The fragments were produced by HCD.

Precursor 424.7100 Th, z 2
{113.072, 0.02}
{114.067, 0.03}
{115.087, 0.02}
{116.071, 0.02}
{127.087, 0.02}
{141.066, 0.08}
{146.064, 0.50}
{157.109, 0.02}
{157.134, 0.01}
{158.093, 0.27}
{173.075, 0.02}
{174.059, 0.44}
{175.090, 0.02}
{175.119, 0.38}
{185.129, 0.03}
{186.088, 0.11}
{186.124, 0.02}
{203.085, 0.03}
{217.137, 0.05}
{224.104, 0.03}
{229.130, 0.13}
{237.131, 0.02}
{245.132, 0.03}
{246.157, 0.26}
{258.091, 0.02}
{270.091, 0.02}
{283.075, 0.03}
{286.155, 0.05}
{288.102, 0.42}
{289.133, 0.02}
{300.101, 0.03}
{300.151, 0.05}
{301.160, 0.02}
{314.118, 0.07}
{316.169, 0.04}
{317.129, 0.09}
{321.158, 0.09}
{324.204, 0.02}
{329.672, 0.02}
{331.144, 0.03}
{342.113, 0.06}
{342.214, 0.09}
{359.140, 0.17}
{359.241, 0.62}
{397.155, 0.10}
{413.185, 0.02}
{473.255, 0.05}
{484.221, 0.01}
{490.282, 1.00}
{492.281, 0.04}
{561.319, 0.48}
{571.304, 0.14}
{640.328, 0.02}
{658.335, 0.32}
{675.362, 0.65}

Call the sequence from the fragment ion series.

The precursor, m/z 424.7100 with charge state 2+, has neutral mass 847.405 Da.

y ladder, read from the C-terminal end, beginning with water plus a proton (19.018):
y1 175.119: +156.101 = R
y2 246.157: +71.038 = A
y3 359.241: +113.084 = L/I
y4 490.282: +131.041 = M
y5 561.319: +71.037 = A
y6 675.362: +114.043 = N
Mass difference, last y ion to MH+: 173.05 = M with the terminal +42.01

With a proton (1.007) as the starting point, the b ladder from the N-terminus reads:
b1 174.059: +173.052 = M with the terminal +42.01
b2 288.102: +114.043 = N
b3 359.140: +71.038 = A

So the match is [Acetyl]-MNAMLAR, and its mass works out to 847.404 Da. Caveat: nothing in these steps tells L from I.

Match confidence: 0.99
Labelled peaks:
m/z 146.064: a1
m/z 157.109: y1-H2O
m/z 157.134: LA-CO internal
m/z 158.093: y1-NH3
m/z 174.059: b1
m/z 175.090: AM-CO internal
m/z 175.119: y1
m/z 185.129: LA internal
m/z 186.088: NA internal
m/z 203.085: AM internal
m/z 217.137: ML-CO internal
m/z 229.130: y2-NH3
m/z 237.131: y4-NH3++
m/z 245.132: ML internal
m/z 246.157: y2
m/z 270.091: b2-H2O
m/z 288.102: b2
m/z 316.169: AML internal
m/z 317.129: NAM internal
m/z 329.672: y6-NH3++
m/z 331.144: a3
m/z 342.113: b3-NH3
m/z 342.214: y3-NH3
m/z 359.140: b3
m/z 359.241: y3
m/z 473.255: y4-NH3
m/z 490.282: y4
m/z 561.319: y5
m/z 658.335: y6-NH3
m/z 675.362: y6